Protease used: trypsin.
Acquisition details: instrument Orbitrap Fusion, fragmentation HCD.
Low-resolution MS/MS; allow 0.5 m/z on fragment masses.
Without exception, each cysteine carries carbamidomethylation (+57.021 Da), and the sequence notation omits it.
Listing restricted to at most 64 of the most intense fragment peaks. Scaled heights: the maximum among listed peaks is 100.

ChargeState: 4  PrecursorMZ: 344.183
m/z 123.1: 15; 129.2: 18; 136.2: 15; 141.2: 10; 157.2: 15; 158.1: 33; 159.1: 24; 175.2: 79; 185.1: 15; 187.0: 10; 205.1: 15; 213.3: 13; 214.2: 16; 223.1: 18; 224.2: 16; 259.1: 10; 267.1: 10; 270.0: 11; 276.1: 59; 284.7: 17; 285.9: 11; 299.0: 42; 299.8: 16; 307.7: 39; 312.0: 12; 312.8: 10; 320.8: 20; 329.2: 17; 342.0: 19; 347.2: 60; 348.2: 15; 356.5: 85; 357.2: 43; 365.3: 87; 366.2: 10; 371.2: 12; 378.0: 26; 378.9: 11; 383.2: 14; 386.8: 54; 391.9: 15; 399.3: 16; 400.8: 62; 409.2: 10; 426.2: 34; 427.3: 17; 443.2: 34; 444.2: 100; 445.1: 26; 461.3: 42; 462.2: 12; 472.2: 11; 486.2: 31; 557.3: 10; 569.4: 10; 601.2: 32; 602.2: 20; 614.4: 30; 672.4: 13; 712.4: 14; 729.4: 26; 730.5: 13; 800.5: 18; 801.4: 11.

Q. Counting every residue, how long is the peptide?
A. 12 residues in total.

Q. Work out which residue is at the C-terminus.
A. Arginine, R.

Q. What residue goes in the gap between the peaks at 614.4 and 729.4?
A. Observed difference: 115.0. Matching residue: aspartate (D). Residue mass: 115.0.

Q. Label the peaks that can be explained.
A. {"175.2": "y1 +R", "276.1": "y2 +T", "347.2": "y3 +A", "461.3": "y4 +N", "614.4": "b5", "307.7": "b5 2+", "729.4": "b6 +D", "365.3": "b6 2+", "800.5": "b7 +A", "400.8": "b7 2+", "157.2": "y1-H2O", "329.2": "y3-H2O", "383.2": "b3-NH3", "462.2": "y4 isotope", "730.5": "b6 isotope", "801.4": "b7 isotope"}

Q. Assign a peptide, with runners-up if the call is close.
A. KDRVDDALNATR [0.99]

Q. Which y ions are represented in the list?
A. y1, y2, y3 and y4.

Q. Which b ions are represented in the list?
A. b5, b6 and b7.

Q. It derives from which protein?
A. Chaperonin GroEL (groEL, A0A1S1NYT7), residues 393 to 404; the same sequence is also encoded elsewhere (other genes: 2).